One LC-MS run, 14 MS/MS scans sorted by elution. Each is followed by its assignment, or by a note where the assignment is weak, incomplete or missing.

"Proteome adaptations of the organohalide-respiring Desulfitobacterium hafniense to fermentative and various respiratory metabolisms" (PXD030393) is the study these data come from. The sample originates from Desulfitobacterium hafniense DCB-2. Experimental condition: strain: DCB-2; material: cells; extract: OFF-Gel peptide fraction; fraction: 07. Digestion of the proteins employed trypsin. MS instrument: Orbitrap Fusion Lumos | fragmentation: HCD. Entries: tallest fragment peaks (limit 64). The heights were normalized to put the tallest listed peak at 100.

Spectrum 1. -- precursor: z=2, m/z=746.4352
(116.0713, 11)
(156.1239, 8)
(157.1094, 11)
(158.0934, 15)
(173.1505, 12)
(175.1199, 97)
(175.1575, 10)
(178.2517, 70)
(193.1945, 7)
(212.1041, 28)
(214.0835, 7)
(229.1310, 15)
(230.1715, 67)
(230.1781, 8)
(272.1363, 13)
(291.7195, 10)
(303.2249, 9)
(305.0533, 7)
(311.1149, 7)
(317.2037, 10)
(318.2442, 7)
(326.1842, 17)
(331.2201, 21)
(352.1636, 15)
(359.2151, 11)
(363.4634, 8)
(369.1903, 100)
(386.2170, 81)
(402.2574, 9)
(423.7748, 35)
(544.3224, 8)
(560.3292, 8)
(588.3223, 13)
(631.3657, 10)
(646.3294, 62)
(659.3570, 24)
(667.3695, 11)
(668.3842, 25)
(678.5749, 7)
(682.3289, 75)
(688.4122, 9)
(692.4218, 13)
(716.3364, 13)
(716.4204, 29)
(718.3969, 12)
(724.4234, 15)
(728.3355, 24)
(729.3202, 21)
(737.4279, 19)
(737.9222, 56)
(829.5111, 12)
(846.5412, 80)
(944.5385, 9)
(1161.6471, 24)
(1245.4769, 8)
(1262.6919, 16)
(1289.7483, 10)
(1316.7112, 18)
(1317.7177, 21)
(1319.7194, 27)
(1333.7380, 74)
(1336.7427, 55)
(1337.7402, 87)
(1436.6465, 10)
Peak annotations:
157.11,y1-H2O+
158.09,y1-NH3+
175.12,y1+
229.13,y2-NH3+
230.17,tag ion
303.22,a1+
331.22,b1+
402.26,b2+
423.77,y6++
646.33,b4+
659.36,int EDK(+229.16)G
737.43,prec-H2O++
737.92,prec-NH3++
829.51,y6-NH3+
846.54,y6+
944.54,y7-NH3+
1161.65,y9+
Leading candidate: (+229.16)-TAEDK(+229.16)GVSAR, highly likely
Precursor error: +6.7 ppm
Cleavages seen: 4 of 9
Protein's organism: Desulfitobacterium hafniense
Neutral mass: 1490.856 Da

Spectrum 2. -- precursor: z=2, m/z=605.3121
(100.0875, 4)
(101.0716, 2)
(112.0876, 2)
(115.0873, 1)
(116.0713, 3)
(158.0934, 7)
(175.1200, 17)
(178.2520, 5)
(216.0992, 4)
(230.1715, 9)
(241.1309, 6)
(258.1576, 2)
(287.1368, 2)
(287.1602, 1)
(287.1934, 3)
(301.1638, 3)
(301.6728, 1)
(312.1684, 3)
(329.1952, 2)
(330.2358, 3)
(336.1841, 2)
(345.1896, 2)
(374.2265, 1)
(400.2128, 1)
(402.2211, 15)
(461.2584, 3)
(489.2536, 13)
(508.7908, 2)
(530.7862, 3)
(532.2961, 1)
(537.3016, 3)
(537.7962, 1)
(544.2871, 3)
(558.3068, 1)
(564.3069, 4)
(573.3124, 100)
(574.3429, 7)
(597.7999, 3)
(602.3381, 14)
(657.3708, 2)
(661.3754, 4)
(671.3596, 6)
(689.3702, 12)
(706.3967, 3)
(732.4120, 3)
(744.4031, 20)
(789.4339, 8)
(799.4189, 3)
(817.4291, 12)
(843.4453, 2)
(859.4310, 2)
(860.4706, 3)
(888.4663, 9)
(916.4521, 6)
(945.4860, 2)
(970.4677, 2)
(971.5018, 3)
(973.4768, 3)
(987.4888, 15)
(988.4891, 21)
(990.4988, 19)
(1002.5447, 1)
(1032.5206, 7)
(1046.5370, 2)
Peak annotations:
101.07,immonium Q
112.09,immonium R-NH3
158.09,y1-NH3+
175.12,y1+
230.17,tag ion
258.16,y2-CH4SO+
287.14,int SQA
287.19,b1+
329.20,y3-CH4SO+
374.23,a2+
402.22,b2+
461.26,a3+
489.25,b3+
544.29,y5-CH4SO+
573.31,prec-CH4SO++
574.34,a4+
602.34,b4+
657.37,y6-CH4SO+
661.38,a5+
671.36,b5-H2O+
689.37,b5+
744.40,y7-CH4SO+
789.43,a6+
799.42,b6-H2O+
817.43,b6+
859.43,y8-CH4SO+
860.47,a7+
888.47,b7+
971.50,b8-CH4SO+
Leading candidate: (+229.16)-GDSLSQAM(+15.99)R, almost certain
Precursor error: +6.1 ppm
Cleavages seen: 8 of 8
Protein's organism: Desulfitobacterium hafniense
Neutral mass: 1208.610 Da

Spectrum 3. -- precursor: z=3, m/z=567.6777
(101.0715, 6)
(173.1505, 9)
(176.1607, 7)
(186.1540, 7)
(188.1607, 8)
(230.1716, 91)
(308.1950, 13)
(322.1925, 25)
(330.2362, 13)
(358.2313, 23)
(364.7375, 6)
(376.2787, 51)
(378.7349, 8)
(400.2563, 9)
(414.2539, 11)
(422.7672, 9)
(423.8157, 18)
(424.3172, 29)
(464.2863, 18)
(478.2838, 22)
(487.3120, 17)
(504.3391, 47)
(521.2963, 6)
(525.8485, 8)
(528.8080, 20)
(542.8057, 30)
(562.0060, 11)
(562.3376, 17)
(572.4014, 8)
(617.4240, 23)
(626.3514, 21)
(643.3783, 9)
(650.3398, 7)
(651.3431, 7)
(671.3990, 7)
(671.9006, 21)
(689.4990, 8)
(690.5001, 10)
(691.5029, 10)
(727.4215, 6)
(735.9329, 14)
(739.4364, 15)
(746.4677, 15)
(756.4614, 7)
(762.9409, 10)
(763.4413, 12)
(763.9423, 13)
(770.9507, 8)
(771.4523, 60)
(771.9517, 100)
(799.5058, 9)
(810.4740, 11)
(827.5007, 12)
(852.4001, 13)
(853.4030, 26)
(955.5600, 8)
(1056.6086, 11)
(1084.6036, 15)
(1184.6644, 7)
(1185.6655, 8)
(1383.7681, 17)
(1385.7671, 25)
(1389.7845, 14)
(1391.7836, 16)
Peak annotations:
101.07,immonium Q
230.17,tag ion
322.19,b3++
376.28,y1+
378.73,b4++
414.25,b5++
478.28,b6++
487.31,y2-NH3+
504.34,y2+
542.81,b7++
562.01,prec-NH3+++
562.34,prec-NH3+++ isotope
617.42,y3+
626.35,b3-NH3+
643.38,b3+
739.44,b4-NH3+
746.47,y4+
756.46,b4+
799.51,a5+
810.47,b5-NH3+
827.50,b5+
955.56,b6+
1056.61,a7+
1084.60,b7+
Leading candidate: (+229.16)-RQELAQEIQK(+229.16), almost certain
Precursor error: +7.4 ppm
Cleavages seen: 7 of 9
Protein's organism: Desulfitobacterium hafniense
Neutral mass: 1700.011 Da

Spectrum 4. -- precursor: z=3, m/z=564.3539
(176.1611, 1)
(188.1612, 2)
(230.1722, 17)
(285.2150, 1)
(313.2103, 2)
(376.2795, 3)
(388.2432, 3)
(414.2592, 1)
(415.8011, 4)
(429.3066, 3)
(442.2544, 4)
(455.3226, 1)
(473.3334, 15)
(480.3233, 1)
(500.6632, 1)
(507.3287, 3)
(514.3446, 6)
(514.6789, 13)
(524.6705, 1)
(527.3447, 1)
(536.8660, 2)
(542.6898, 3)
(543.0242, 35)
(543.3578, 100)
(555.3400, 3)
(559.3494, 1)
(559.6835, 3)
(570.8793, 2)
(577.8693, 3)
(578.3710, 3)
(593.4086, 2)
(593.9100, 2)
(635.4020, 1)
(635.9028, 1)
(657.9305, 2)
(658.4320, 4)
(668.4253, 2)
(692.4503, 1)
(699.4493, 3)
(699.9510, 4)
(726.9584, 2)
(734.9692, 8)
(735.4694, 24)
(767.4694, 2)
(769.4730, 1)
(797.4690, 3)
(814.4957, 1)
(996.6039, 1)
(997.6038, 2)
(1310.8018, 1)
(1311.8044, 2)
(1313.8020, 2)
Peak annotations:
230.17,tag ion
376.28,y1+
415.80,y3++
442.25,b2-CH4SO+
455.32,y2-H2O+
473.33,y2+
480.32,y4++
536.87,y5++
543.02,prec-CH4SO+++
555.34,b3-CH4SO+
593.41,y6++
593.91,y6++ isotope
657.93,y7++
658.43,y7++ isotope
668.43,b4-CH4SO+
797.47,b5-CH4SO+
Leading candidate: (+229.16)-M(+15.99)EILEK(+229.16)PK(+229.16), more likely than not or (+229.16)-M(+15.99)LEIEK(+229.16)PK(+229.16), less likely
More than one peptide fits the precursor and some of the fragments.
Neutral mass: 1690.040 Da

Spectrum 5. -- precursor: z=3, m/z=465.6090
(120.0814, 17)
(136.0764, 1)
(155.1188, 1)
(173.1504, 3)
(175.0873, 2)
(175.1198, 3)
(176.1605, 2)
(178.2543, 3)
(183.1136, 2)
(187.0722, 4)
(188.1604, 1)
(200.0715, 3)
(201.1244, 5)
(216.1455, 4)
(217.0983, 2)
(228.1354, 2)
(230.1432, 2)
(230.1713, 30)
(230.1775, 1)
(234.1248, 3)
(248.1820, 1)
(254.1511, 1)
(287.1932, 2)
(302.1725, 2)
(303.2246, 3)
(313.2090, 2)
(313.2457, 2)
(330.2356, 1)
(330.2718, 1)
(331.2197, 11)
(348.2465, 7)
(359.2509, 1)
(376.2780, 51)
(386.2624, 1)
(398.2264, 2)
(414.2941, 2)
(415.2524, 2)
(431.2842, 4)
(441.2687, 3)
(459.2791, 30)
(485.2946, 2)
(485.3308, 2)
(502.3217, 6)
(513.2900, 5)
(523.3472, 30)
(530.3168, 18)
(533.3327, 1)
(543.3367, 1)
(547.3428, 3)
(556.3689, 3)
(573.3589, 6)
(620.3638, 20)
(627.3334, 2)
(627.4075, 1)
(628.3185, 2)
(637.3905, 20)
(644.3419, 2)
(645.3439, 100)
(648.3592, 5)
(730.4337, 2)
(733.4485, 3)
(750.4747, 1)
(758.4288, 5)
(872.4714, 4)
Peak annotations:
120.08,immonium F
187.07,int AD
228.14,int IN
230.17,tag ion
303.22,a1+
331.22,b1+
359.25,y1-NH3+
376.28,y1+
431.28,a2+
441.27,b2-H2O+
459.28,b2+
502.32,a3+
513.29,b3-NH3+
523.35,y2+
530.32,b3+
620.36,y3-NH3+
627.33,b4-H2O+
628.32,b4-NH3+
637.39,y3+
645.34,b4+
730.43,a5+
733.45,y4-NH3+
750.47,y4+
758.43,b5+
872.47,b6+
Leading candidate: (+229.16)-TQADINFK(+229.16), almost certain
Precursor error: +5.8 ppm
Cleavages seen: 7 of 7
Protein's organism: Desulfitobacterium hafniense
Neutral mass: 1393.805 Da

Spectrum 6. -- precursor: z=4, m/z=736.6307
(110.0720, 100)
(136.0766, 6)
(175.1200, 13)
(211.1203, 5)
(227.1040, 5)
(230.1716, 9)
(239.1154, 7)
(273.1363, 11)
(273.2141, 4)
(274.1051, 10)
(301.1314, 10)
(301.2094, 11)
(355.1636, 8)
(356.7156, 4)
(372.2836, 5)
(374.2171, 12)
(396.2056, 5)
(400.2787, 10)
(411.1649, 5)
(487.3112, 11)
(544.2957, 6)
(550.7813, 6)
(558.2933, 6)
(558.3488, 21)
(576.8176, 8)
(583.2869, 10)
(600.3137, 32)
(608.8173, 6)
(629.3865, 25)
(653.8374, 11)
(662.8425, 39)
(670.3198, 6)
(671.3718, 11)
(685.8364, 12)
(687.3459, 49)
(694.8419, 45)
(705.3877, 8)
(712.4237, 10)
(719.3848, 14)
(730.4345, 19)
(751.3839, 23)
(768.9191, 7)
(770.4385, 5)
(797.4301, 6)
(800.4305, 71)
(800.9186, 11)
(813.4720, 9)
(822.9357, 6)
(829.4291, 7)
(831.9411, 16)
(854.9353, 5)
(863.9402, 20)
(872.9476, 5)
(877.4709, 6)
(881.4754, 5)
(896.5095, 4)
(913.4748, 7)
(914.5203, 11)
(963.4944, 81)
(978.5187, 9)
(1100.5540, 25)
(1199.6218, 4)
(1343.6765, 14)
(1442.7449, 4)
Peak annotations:
110.07,immonium H
136.08,immonium Y
175.12,y1+
211.12,int TH-CO
227.10,int PE
230.17,tag ion
239.12,int TH
273.14,int HY-CO
273.21,a1+
274.11,int TGD
301.13,int HY
301.21,b1+
355.16,int PEQ
372.28,a2+
374.22,y3+
400.28,b2+
411.16,int HTGD
487.31,b3+
550.78,y9++
558.29,b9++
558.35,b4+
583.29,y5-NH3+
600.31,y5+
608.82,b10++
629.39,b5+
670.32,y6-NH3+
685.84,b12-H2O++
687.35,y6+
694.84,b12++
712.42,b6-H2O+
730.43,b6+
751.38,b13++
800.43,y7+
800.92,b14++
813.47,b7-CH4SO+
829.43,b15++
863.94,b16-H2O++
872.95,b16++
877.47,b7+
913.47,b17-H2O++
914.52,b8-CH4SO+
963.49,y8+
978.52,b8+
1100.55,y9+
1199.62,y10+
1343.68,y12+
1442.74,y13+
Leading candidate: (+229.16)-AVSAATM(+15.99)THTGDIVGSVHYLSPEQAR, almost certain
Precursor error: +6.0 ppm
Cleavages seen: 22 of 25
Protein's organism: Desulfitobacterium hafniense
Neutral mass: 2942.494 Da

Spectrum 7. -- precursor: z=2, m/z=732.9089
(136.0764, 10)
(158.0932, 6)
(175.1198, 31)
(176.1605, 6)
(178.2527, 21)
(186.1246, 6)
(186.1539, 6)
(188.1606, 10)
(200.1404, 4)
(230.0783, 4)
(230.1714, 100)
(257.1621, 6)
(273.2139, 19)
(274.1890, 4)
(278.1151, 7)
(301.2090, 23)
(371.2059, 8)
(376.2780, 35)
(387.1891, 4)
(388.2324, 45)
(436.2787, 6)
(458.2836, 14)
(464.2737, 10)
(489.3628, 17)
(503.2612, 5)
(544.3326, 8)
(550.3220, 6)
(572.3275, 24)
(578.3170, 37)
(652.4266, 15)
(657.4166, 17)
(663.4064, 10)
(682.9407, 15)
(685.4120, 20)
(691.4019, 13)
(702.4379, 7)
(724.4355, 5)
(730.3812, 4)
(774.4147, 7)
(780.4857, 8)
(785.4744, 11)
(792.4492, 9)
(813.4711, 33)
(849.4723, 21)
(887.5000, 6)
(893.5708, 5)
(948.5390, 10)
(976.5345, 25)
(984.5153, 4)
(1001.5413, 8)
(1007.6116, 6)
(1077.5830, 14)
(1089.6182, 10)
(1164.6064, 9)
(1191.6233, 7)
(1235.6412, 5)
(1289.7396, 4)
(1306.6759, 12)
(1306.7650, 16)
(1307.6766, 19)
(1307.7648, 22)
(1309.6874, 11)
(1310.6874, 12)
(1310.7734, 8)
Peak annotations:
136.08,immonium Y
158.09,y1-NH3+
175.12,y1+
230.17,tag ion
257.16,y2-NH3+
273.21,a1+
274.19,y2+
301.21,b1+
371.21,y3-NH3+
387.19,int TGID
388.23,y3+
436.28,a2+
464.27,b2+
503.26,y4+
550.32,a3+
578.32,b3+
663.41,a4+
691.40,b4+
774.41,y7+
792.45,b5+
849.47,b6+
887.50,y8+
984.52,y9-NH3+
1001.54,y9+
1077.58,b8+
1164.61,y10+
1191.62,b9+
Leading candidate: (+229.16)-AYNITGIDNVR, almost certain
Precursor error: +6.6 ppm
Cleavages seen: 10 of 10
Protein's organism: Desulfitobacterium hafniense
Neutral mass: 1463.803 Da

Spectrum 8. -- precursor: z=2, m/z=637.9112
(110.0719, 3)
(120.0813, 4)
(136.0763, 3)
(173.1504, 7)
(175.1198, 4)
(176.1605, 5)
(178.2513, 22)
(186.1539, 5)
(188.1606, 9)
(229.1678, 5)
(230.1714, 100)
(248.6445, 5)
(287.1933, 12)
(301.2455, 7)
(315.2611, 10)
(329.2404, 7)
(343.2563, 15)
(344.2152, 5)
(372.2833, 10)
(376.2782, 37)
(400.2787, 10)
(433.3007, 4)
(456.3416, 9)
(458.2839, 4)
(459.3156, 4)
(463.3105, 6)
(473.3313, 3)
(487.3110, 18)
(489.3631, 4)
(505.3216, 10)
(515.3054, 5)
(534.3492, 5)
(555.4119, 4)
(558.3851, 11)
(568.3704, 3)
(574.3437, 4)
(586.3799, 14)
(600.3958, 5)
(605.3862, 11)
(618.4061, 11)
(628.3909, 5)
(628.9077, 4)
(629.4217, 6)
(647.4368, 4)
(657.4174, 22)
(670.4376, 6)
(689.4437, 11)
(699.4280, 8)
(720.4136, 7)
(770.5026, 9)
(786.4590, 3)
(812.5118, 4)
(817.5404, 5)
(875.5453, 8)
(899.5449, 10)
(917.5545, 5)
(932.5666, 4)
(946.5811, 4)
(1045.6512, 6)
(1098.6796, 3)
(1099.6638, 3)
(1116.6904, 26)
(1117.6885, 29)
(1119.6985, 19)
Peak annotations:
230.17,tag ion
301.25,a1+
329.24,b1+
376.28,y1+
458.28,b2+
463.31,y2+
487.31,a3+
515.31,b3+
558.39,y3-H2O+
600.40,a4+
628.39,b4+
628.91,prec-H2O++
629.42,y4-H2O+
647.44,y4+
699.43,b5+
812.51,b6+
817.54,y6+
899.54,b7+
946.58,y7+
Leading candidate: (+229.16)-VEGLAISK(+229.16), almost certain
Precursor error: +5.3 ppm
Cleavages seen: 7 of 7
Protein's organism: Desulfitobacterium hafniense
Neutral mass: 1273.808 Da

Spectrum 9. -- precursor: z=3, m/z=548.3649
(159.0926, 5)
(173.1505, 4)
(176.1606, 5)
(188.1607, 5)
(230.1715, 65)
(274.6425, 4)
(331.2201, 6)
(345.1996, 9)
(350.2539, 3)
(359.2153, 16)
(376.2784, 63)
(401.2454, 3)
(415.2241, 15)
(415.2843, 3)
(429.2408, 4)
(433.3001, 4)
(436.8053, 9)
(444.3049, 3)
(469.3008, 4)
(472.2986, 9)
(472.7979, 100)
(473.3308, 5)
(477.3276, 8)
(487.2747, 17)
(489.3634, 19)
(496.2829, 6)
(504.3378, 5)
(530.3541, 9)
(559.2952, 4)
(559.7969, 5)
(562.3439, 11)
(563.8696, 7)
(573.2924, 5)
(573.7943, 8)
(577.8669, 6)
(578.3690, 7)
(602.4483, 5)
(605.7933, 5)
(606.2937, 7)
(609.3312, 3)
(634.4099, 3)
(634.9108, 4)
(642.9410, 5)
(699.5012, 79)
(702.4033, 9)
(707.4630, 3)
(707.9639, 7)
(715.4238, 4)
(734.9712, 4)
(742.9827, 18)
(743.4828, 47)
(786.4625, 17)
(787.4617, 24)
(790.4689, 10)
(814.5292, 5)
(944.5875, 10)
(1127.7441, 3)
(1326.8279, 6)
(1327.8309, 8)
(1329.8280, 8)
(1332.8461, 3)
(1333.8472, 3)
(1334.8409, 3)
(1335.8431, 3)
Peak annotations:
230.17,tag ion
331.22,a1+
350.25,y4++
359.22,b1+
376.28,y1+
415.28,b3++
444.30,a2+
472.30,b2+
472.80,b4++
489.36,y2+
577.87,b6++
578.37,b6++ isotope
602.45,y3+
634.41,b7++
634.91,b7++ isotope
642.94,y7++
699.50,y4+
814.53,y5+
944.59,b4+
Leading candidate: (+229.16)-EIK(+229.16)DPLLK(+229.16), almost certain
Precursor error: +5.5 ppm
Cleavages seen: 7 of 7
Protein's organism: Desulfitobacterium hafniense
Neutral mass: 1642.073 Da

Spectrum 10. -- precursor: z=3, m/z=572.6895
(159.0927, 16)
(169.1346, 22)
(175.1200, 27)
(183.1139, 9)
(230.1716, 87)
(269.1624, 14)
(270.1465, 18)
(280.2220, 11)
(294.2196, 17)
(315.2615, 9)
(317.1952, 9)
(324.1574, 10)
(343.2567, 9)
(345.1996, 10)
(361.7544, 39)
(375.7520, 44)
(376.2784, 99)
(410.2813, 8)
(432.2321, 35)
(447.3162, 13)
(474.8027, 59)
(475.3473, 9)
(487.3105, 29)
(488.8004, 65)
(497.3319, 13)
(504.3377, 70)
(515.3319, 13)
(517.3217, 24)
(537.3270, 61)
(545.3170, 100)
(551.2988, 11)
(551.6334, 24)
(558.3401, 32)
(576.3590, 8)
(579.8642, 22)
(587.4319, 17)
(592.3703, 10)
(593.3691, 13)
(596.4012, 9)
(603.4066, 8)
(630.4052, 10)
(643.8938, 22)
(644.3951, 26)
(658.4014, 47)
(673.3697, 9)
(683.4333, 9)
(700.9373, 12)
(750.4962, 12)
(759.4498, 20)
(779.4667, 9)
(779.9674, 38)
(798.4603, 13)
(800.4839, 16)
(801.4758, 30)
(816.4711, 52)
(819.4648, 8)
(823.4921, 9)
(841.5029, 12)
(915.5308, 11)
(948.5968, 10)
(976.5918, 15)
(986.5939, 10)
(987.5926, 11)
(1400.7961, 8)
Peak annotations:
175.12,y1+
230.17,tag ion
315.26,a1+
317.20,y3+
343.26,b1+
558.34,y6+
579.86,b6++
643.89,b8++
644.40,b8++ isotope
673.37,y7+
Leading candidate: (+229.16)-LK(+229.16)ETLDAGLAAR, highly likely
Precursor error: +7.0 ppm
Cleavages seen: 6 of 11
Protein's organism: Desulfitobacterium hafniense
Neutral mass: 1715.047 Da

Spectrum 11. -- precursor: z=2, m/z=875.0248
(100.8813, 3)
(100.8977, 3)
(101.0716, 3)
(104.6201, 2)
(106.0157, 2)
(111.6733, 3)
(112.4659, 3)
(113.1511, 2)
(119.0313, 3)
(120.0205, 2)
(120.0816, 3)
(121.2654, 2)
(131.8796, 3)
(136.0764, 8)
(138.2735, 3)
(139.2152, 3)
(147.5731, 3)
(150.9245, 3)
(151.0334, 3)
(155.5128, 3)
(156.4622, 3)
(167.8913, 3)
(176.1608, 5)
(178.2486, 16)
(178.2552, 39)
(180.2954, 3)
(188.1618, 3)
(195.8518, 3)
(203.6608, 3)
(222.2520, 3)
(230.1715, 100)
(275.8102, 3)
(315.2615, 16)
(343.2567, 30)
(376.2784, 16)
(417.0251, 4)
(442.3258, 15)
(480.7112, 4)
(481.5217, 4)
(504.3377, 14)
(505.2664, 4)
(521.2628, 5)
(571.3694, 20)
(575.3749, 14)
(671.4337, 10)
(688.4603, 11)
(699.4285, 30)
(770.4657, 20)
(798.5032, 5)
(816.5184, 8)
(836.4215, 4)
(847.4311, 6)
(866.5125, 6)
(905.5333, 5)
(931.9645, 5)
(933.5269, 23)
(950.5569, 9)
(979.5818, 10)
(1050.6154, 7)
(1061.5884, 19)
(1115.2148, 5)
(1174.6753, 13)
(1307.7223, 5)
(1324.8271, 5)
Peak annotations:
101.07,immonium Q
136.08,immonium Y
230.17,tag ion
315.26,a1+
343.26,b1+
376.28,y1+
442.33,b2+
504.34,y2+
571.37,b3+
575.37,y3+
671.43,y4-NH3+
688.46,y4+
699.43,b4+
770.47,b5+
816.52,y5+
866.51,prec-NH3++
905.53,a6+
933.53,b6+
979.58,y6+
1050.62,y7+
1061.59,b7+
1174.68,b8+
1307.72,y9+
Leading candidate: (+229.16)-LVEQAYQLAQK(+229.16), almost certain
Precursor error: +6.4 ppm
Cleavages seen: 10 of 10
Protein's organism: Desulfitobacterium hafniense
Neutral mass: 1748.035 Da

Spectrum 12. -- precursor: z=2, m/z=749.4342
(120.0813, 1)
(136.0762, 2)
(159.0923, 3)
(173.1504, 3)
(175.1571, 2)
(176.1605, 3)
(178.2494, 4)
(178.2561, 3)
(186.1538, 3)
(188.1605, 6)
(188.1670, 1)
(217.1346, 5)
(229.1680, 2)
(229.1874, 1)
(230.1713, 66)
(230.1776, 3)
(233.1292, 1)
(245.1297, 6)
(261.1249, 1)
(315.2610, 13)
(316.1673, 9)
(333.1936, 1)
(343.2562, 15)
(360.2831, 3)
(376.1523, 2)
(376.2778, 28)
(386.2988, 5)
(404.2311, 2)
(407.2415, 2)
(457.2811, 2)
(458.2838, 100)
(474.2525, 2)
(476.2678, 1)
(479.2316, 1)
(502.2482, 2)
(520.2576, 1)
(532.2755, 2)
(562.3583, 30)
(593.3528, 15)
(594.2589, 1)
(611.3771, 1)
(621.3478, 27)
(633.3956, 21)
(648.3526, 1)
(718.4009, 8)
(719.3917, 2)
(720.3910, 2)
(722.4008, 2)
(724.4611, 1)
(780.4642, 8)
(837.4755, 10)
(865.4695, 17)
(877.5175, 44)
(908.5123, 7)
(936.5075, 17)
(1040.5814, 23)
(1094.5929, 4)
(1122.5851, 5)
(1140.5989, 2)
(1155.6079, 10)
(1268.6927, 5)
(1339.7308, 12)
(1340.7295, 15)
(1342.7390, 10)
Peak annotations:
120.08,immonium F
136.08,immonium Y
159.09,immonium W
217.13,int PF-CO
230.17,tag ion
233.13,int YP-CO
245.13,int PF
261.12,int YP
315.26,a1+
316.17,int PFA
343.26,b1+
376.15,int DYP
376.28,y1+
458.28,b2+
479.23,int YPFA
502.25,int PFAW
562.36,y2+
593.35,a3+
621.35,b3+
633.40,y3+
718.40,b4+
780.46,y4+
837.48,a5+
865.47,b5+
877.52,y5+
908.51,a6+
936.51,b6+
1040.58,y6+
1094.59,a7+
1122.59,b7+
1155.61,y7+
Leading candidate: (+229.16)-LDYPFAWK(+229.16), almost certain
Precursor error: +7.0 ppm
Cleavages seen: 7 of 7
Protein's organism: Desulfitobacterium hafniense
Neutral mass: 1496.854 Da

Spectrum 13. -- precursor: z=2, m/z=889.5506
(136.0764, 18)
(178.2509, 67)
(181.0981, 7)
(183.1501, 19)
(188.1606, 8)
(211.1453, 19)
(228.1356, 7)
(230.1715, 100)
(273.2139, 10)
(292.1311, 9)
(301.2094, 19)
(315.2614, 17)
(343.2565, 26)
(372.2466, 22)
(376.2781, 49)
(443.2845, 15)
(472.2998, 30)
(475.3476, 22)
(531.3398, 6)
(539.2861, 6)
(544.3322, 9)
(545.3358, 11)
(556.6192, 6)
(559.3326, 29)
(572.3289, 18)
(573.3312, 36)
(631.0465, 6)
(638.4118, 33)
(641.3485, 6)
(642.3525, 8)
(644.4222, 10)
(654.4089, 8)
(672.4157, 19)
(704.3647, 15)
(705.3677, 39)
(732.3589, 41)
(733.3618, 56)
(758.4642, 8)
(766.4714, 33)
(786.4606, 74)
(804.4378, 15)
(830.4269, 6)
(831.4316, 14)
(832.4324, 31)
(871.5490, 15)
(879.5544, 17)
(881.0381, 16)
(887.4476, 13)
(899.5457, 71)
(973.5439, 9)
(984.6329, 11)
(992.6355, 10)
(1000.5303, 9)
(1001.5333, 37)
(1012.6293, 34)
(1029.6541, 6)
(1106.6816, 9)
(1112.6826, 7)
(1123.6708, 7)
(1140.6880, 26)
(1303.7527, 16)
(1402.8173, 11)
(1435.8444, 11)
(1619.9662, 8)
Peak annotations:
136.08,immonium Y
228.14,int LN
230.17,tag ion
292.13,int QY
315.26,a1+
343.26,b1+
376.28,y1+
472.30,b2+
475.35,y2+
531.34,a3+
545.34,y7-NH3++
559.33,b3+
638.41,y3+
644.42,a4+
654.41,b4-H2O+
672.42,b4+
758.46,a5+
766.47,y4+
786.46,b5+
871.55,a6+
879.55,y5+
881.04,prec-NH3++
899.55,b6+
984.63,a7+
992.64,y6+
1012.63,b7+
1106.68,y7+
1123.67,b8-NH3+
1140.69,b8+
1303.75,b9+
1402.82,b10+
1435.84,y10+
Leading candidate: (+229.16)-IESLNLIQYVK(+229.16), almost certain
Precursor error: +6.3 ppm
Cleavages seen: 10 of 10
Protein's organism: Desulfitobacterium hafniense
Neutral mass: 1777.087 Da

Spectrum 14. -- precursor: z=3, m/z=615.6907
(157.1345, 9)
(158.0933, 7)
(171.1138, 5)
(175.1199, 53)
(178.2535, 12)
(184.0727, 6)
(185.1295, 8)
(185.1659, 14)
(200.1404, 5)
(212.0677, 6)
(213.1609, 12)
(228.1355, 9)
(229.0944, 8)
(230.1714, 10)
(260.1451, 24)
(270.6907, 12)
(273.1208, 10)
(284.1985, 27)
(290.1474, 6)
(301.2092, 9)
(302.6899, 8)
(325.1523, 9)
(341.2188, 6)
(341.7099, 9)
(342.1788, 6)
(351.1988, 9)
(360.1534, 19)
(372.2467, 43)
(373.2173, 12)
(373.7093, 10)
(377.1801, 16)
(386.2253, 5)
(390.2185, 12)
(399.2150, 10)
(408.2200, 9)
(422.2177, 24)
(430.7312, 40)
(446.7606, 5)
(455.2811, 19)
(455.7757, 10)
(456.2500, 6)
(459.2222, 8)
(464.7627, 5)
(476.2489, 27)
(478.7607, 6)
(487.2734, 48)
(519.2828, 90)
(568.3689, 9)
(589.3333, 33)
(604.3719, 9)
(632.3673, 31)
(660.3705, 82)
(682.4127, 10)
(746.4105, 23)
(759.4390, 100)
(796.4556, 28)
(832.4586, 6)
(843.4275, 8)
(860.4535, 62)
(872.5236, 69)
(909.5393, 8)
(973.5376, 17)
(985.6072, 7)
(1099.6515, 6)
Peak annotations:
157.13,int AI-CO
158.09,y1-NH3+
171.11,int VA
175.12,y1+
185.13,int AI
185.17,int LV-CO
200.14,int IN-CO
213.16,int LV
228.14,int IN
229.09,int NN
230.17,tag ion
273.12,y2-NH3+
284.20,int LVA
290.15,y2+
301.21,b1+
341.22,int NLL
342.18,int INN
360.15,y3-NH3+
372.25,b2+
377.18,y3+
455.28,b3-CH4SO+
459.22,y4-NH3+
476.25,y4+
519.28,b3+
568.37,b4-CH4SO+
589.33,y5+
604.37,a4+
632.37,b4+
660.37,y6+
682.41,b5-CH4SO+
746.41,b5+
759.44,y7+
796.46,b6-CH4SO+
832.46,a6+
843.43,b6-NH3+
860.45,b6+
872.52,y8+
909.54,b7-CH4SO+
973.54,b7+
985.61,y9+
1099.65,y10+
Leading candidate: (+229.16)-AAM(+15.99)INNLLVAIVSDR, almost certain
Precursor error: +6.0 ppm
Cleavages seen: 14 of 14
Protein's organism: Desulfitobacterium hafniense
Neutral mass: 1844.050 Da